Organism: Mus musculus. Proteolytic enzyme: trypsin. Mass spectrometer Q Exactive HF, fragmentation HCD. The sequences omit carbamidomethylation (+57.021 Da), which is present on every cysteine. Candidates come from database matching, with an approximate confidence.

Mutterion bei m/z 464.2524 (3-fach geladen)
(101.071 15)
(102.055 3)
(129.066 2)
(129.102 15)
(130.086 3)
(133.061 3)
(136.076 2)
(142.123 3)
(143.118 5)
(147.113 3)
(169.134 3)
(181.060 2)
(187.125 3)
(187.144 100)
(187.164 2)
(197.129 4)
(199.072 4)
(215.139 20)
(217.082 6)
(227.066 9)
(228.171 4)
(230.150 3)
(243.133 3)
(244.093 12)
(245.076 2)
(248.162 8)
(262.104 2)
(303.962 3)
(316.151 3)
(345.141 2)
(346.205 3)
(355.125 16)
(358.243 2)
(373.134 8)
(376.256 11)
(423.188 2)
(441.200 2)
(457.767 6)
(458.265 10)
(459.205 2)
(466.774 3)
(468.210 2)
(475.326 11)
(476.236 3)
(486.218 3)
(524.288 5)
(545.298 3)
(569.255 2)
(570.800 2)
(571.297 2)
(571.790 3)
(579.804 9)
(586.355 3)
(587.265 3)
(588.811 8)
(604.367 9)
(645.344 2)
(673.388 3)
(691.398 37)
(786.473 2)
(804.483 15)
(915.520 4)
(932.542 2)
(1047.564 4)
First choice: TLEDQLSEVKTK - 0.99
Modifications: none | Formula: C59H103N15O23 | Theoretical neutral mass: 1389.7351 Da | Precursor mass error: +0.2 ppm | Intensity explained: 89% | Precursor neutral mass: 1389.735 Da
Fragment annotation: y1 147.113; y2 248.162; y3 376.256; y4 475.326; y5 604.367; y6 691.398; y6^2 346.205; y7 804.483; y8 932.542; y8^2 466.774; y9 1047.564; y9^2 524.288; y10^2 588.811; y11^2 645.344; b2 215.139; b4 459.205; b5 587.265; y1-18 129.102; y1-17 130.086; y2-18 230.150; y3-18 358.243; y5-18 586.355; y6-18 673.388; y7-18 786.473; y8-17 915.520; y8-18^2 457.767; y8-17^2 458.265; y10-18^2 579.804; b2-18 197.129; b4-18 441.200; b5-18 569.255; a2 187.144; internal-SE-18 199.072; internal-SE 217.082; internal-ED-18 227.066; internal-VK 228.171; internal-LE 243.133; internal-DQ 244.093; internal-ED 245.076; internal-SEV 316.151; internal-EDQ-18 355.125; internal-EDQ 373.134; internal-LEDQ 486.218; imm. Q 101.071; imm. E 102.055